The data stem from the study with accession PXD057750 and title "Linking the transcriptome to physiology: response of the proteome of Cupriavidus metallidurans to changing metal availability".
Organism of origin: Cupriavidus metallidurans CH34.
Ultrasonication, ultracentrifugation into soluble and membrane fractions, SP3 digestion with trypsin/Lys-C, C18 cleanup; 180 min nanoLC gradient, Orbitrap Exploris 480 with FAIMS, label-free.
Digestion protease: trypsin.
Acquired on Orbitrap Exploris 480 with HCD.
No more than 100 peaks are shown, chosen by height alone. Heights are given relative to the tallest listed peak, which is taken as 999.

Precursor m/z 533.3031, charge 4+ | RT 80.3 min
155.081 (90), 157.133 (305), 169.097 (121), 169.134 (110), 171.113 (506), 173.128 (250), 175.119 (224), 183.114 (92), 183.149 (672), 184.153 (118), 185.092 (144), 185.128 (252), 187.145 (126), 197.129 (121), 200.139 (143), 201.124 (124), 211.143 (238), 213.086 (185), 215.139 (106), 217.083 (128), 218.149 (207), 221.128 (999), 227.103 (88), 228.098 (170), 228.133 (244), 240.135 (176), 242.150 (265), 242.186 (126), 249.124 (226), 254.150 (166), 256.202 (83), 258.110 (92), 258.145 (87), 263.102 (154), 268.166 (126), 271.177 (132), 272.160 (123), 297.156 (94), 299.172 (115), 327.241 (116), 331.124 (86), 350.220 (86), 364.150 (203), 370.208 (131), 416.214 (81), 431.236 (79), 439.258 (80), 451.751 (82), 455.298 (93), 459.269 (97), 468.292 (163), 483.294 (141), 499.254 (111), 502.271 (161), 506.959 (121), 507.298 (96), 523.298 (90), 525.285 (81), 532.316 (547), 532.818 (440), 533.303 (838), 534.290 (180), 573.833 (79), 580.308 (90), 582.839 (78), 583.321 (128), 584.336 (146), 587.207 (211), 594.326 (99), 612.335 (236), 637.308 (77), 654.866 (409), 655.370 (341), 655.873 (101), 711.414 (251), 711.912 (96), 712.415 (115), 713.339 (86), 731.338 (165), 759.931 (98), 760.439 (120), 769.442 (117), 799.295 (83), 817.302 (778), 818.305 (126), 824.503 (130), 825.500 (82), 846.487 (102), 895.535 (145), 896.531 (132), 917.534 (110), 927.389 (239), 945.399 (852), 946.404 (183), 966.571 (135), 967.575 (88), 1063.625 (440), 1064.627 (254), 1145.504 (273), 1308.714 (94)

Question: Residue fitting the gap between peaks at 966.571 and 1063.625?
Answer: Gap: 97.054 | Match: proline (P) | Residue mass: 97.053

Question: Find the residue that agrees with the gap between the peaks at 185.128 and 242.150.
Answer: The gap comes to 57.022. The residue that fits is glycine (G), residue mass 57.021.

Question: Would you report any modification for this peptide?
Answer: No, there is none to report.

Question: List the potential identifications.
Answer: LAGIGAEPIGSTPAALKDHLAK
ID confidence: secure, 99%
Alternative assignments: n/a

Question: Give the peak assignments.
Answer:
157.13	a2
185.13	b2
200.14	y2-H2O
201.12	y2-NH3
218.15	y2
228.13	internal-GIG
240.14	internal-PAA
242.15	b3
258.11	internal-GAE
258.15	internal-IGS
268.17	internal-PIG
299.17	internal-AGIG
455.30	a6
468.29	y4
483.29	b6
506.96	y15+++
507.30	y15+++ isotope
533.30	parent++++
573.83	y11-H2O++
582.84	y11++
583.32	y5
584.34	a7
594.33	b7-H2O
612.34	b7
654.87	y13++
655.37	y13++ isotope
655.87	y13++ 2nd isotope
711.41	y6
712.42	y6 isotope
759.93	y15++
760.44	y15++ isotope
824.50	y7
825.50	y7 isotope
895.54	y8
896.53	y8 isotope
966.57	y9
967.58	y9 isotope
1063.63	y10
1064.63	y10 isotope
1308.71	y13

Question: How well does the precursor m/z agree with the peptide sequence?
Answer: The calculated m/z equals 533.3034; accordingly, the error equals -0.5 ppm.